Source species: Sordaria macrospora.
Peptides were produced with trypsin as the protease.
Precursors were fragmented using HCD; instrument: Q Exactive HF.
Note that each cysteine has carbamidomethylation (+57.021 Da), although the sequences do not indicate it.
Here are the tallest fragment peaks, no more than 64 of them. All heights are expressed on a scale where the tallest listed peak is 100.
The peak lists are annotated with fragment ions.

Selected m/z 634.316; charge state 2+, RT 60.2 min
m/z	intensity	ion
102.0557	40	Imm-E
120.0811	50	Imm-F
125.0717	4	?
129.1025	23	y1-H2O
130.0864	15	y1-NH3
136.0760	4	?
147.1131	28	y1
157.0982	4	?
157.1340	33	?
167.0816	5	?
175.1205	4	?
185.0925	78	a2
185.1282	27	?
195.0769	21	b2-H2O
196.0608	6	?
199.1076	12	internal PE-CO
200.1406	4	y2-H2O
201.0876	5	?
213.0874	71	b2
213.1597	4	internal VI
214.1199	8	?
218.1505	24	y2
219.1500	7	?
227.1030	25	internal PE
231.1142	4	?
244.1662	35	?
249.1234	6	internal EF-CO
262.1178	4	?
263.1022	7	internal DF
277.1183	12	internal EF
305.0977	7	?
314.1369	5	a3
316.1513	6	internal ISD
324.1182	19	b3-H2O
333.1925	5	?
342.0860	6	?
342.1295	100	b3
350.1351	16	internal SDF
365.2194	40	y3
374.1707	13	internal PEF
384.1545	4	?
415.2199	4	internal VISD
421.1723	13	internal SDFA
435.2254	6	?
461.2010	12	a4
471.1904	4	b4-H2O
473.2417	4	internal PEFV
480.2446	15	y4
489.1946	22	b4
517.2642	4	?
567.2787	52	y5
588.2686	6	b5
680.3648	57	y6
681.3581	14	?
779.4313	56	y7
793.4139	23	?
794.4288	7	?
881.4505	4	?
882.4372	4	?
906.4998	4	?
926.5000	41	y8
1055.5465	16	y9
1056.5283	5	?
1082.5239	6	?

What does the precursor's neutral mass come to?
1266.617 Da, obtained as 2 × (m/z − 1.00728).

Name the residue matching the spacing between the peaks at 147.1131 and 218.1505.
The residue mass of alanine (A) is 71.0371, which matches the gap of 71.0374.

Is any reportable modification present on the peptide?
No modifications to list.

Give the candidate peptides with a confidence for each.
- DPEFVISDFAK	0.99

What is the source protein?
Ubiquitin-activating enzyme E1 1 (SMACR_01774, A0A8S9A3E3), residues 291 to 301.

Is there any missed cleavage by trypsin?
No missed sites.